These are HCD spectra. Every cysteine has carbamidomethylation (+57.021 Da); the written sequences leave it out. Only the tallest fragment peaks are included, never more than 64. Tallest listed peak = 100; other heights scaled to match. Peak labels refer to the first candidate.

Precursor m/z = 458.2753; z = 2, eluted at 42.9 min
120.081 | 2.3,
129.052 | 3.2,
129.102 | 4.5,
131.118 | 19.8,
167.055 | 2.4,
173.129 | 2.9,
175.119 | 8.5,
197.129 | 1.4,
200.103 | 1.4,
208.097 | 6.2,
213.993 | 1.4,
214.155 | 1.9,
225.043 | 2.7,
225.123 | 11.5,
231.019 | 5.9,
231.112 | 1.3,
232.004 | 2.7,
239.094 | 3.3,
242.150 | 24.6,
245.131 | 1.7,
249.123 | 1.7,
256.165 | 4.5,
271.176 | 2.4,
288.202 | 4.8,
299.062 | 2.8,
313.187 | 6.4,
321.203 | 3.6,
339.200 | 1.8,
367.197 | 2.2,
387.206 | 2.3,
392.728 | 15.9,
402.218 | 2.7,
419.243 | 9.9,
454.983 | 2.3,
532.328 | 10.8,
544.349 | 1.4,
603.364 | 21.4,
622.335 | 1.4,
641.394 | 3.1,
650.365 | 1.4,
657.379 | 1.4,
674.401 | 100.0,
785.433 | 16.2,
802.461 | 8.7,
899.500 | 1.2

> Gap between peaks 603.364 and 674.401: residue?
The spacing of 71.037 matches alanine (A), whose residue mass is 71.037.

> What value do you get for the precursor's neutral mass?
914.536 Da, where the mass equals 2 times (m/z − 1.00728).

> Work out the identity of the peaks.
{"674.401": "y6", "242.150": "b2", "603.364": "y5", "785.433": "y7-NH3", "225.123": "b2-NH3", "532.328": "y4", "419.243": "y3", "802.461": "y7", "175.119": "y1", "313.187": "b3", "288.202": "y2", "256.165": "int AAL", "402.218": "y3-NH3", "271.176": "y2-NH3", "387.206": "int AALM", "367.197": "b4-NH3", "214.155": "a2", "245.131": "int LM", "200.103": "int QA", "657.379": "y6-NH3"}

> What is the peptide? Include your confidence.
LQAALMLR
P(correct): 99%

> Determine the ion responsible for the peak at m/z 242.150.
At m/z 242.150 the ion is b2, which denotes the first 2 residues (LQ), charge 1+.

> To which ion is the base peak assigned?
The ion at m/z 674.401 is y6, corresponding to the last 6 residues (AALMLR), charge 1+.

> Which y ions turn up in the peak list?
y1, y2, y3, y4, y5, y6 and y7.